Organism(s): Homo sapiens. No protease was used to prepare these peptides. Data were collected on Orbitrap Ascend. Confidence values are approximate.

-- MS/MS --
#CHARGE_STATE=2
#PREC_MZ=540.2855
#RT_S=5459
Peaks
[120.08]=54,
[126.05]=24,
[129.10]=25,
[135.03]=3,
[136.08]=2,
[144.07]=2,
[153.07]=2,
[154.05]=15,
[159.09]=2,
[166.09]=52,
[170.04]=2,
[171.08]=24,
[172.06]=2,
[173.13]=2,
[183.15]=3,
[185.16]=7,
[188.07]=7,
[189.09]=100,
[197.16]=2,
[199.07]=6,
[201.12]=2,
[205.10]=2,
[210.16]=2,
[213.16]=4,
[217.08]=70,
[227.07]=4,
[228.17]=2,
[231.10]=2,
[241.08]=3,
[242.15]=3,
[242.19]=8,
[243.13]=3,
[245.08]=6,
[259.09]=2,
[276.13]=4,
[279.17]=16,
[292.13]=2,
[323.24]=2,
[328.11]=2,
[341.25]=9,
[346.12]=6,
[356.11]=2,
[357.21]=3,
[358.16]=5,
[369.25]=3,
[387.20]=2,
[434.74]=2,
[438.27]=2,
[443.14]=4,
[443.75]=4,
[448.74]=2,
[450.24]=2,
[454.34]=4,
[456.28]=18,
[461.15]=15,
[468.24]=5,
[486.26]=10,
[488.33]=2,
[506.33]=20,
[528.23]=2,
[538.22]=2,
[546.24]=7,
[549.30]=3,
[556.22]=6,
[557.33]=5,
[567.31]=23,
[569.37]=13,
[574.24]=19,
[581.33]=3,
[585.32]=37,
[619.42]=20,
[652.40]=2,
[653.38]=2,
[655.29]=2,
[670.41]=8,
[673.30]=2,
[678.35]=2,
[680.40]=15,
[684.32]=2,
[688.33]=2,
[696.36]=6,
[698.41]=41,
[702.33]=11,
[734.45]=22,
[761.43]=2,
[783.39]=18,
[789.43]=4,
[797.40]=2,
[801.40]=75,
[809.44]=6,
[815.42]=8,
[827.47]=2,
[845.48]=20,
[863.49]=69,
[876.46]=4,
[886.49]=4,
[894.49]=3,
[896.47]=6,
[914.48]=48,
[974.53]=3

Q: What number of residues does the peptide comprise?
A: 9 residues.

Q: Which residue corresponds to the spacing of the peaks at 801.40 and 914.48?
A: Gap: 113.08 | Match: leucine or isoleucine (L/I) | Residue mass: 113.08

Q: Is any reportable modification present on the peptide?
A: None.

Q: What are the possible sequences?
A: SEEDLKVLF
Conf.: confident, 99%

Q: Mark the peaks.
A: 166.09 y1 +F; 279.17 y2 +L; 506.33 y4 +KV; 619.42 y5 +L; 734.45 y6 +D; 863.49 y7 +E; 217.08 b2 +SE; 346.12 b3 +E; 461.15 b4 +D; 574.24 b5 +L; 702.33 b6 +K; 801.40 b7 +V; 914.48 b8 +L; 488.33 y4-H2O; 845.48 y7-H2O; 974.53 y8-H2O; 199.07 b2-H2O; 328.11 b3-H2O; 443.14 b4-H2O; 556.22 b5-H2O; 684.32 b6-H2O; 783.39 b7-H2O; 896.47 b8-H2O; 448.74 b8-H2O(2+); 189.09 a2; 546.24 a5; 886.49 a8; 185.16 internal-VL-CO; 213.16 internal-VL; 227.07 internal-ED-H2O; 228.17 internal-KV; 231.10 internal-EE-CO; 241.08 internal-EE-H2O; 242.19 internal-LK; 245.08 internal-ED; 259.09 internal-EE; 341.25 internal-LKV; 357.21 internal-DLK; 358.16 internal-EDL; 454.34 internal-LKVL; 456.28 internal-DLKV; 486.26 internal-EDLK; 120.08 imm. F

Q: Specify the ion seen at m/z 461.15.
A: That's b4 at m/z 461.15, in other words the first 4 residues (SEED), charge 1+.

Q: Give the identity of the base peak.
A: m/z 189.09 is labelled a2, which refers to the first 2 residues (SE), charge 1+, minus CO.